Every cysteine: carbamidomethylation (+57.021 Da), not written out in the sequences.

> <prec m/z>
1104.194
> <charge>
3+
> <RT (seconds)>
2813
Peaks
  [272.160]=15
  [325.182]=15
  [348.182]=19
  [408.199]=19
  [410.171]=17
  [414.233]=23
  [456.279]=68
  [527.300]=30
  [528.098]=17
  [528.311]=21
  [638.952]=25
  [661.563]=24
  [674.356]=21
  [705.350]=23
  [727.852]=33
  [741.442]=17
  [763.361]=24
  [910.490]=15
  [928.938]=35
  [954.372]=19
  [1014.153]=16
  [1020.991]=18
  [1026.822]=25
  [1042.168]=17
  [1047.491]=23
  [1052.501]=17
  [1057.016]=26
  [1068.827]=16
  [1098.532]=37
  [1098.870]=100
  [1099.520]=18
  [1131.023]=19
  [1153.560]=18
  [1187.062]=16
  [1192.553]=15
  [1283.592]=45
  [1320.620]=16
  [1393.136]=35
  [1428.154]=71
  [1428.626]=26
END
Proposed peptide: VATAIAM[Oxidation]AFDNAALHGTNAPSAFQGYLDQSNK (prob. 90%)
Modifications: oxidation on M7 | Molecular formula: C144H220N40O48S | Monoisotopic mass: 3309.5724 Da | Matched intensity: 53% | Cleavages seen: 10 of 31 | Neutral mass: 3309.560 Da
Fragment annotation: 348.182 (y3), 1052.501 (y9), 727.852 (y13^2), 763.361 (y14^2), 1283.592 (y24^2), 1428.154 (y27^2), 272.160 (b3), 456.279 (b5), 674.356 (b7), 1192.553 (b12), 928.938 (b19^2), 1020.991 (b21^2), 325.182 (b4-18), 1047.491 (b22-18^2), 1098.532 (p-17^3), 1098.870 (p-17^3 iso1)

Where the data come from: Sampled organism(s): Mycobacterium phage Bxb1. Sample conditions: material: purified phage particles; extract: SDS lysate, S-trap tryptic digest. Cleavage enzyme: trypsin. Analysis was carried out on timsTOF Pro 2.